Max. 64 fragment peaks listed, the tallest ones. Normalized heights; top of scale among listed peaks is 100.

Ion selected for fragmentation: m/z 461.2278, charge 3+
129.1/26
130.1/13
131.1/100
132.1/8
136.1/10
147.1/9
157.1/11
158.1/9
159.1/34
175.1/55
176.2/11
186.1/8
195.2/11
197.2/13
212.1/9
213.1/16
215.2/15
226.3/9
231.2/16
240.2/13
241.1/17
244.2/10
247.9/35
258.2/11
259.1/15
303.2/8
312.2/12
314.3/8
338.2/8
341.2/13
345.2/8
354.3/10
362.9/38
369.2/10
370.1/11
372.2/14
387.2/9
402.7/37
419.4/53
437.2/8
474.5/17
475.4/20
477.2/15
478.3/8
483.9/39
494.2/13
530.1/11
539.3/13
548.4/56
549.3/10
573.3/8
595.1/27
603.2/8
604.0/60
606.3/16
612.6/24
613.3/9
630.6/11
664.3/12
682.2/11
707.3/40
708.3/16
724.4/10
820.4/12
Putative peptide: EKGS[Phospho]IELQIER
Confidence: 0.45
Other contenders: EQEELALHEQR (prob. 0.10)
Precursor neutral mass: 1380.662 Da
What each peak is for the first candidate:
ion	m/z
y1-H2O	157.1
y1	175.1
b2-H2O	240.2
b2-NH3	241.1
b2	258.2
b6^2	362.9
b7^2	419.4
b5	595.1
b6	724.4

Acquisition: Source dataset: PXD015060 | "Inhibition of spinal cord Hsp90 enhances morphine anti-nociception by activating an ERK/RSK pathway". The material is from Mus musculus. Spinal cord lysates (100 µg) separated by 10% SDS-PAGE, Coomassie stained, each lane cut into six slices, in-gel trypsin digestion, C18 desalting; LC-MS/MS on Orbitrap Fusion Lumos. Conditions of this sample: material: spinal cord lysate; extract: SDS-PAGE gel slice, in-gel trypsin digest. The mass spectrometer used for acquisition was Orbitrap Fusion Lumos. Fragment m/z values are accurate only to about 0.5.